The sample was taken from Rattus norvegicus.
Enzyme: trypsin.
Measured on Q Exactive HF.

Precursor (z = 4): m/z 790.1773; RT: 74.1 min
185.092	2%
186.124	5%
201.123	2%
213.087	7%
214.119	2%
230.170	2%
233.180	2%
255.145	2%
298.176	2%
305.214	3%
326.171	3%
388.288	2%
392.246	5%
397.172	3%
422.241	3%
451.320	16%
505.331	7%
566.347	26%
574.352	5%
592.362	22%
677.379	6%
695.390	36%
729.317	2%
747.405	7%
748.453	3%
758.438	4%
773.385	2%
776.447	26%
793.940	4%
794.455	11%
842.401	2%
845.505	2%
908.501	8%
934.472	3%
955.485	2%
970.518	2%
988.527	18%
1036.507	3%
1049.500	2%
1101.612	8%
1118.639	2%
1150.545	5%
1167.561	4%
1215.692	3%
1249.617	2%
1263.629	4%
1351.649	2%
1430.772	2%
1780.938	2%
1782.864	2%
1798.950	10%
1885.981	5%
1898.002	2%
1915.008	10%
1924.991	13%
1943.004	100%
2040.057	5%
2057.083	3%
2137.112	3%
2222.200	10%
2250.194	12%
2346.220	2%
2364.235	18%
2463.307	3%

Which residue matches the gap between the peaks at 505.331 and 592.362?
Subtraction gives 87.031, which matches the residue mass of serine (S) (87.032).

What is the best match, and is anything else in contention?
* (tmtpro)-SISPSPDILTDRPDSGPPLNVEDK(tmtpro) (confident, 99%)

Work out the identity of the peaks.
b16	1943.004
y3	695.390
y2	566.347
b5	776.447
b3	592.362
b7	988.527
b20	2364.235
y1	451.320
b16-18	1924.991
b19	2250.194
y4	794.455
b14	1798.950
a16	1915.008
a19	2222.200
b8	1101.612
y5	908.501
internal PD	213.087
b2	505.331
y3-18	677.379
b3-18	574.352
b17	2040.057
internal NV-28	186.124
b15	1885.981
b1	392.246
b12^2	793.940
b5-18	758.438
whole tag	305.214
internal PPLN	422.241
y8	1215.692
internal PDI	326.171
b18	2137.112
a5	748.453
internal PSPD	397.172
b21	2463.307
y16	2057.083
internal SP	185.092
y7	1118.639
internal ISP	298.176
b7-18	970.518
b11	1430.772
internal IS	201.123
internal NV	214.119
b14-18	1780.938
b20-18	2346.220

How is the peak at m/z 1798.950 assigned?
The peak at m/z 1798.950 is the ion b14, which here means the first 14 residues (SISPSPDILTDRPD), charge 1+.

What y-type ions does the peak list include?
y1, y2, y3, y4, y5, y7, y8 and y16.

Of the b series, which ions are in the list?
b1, b2, b3, b5, b7, b8, b11, b12, b14, b15, b16, b17, b18, b19, b20 and b21.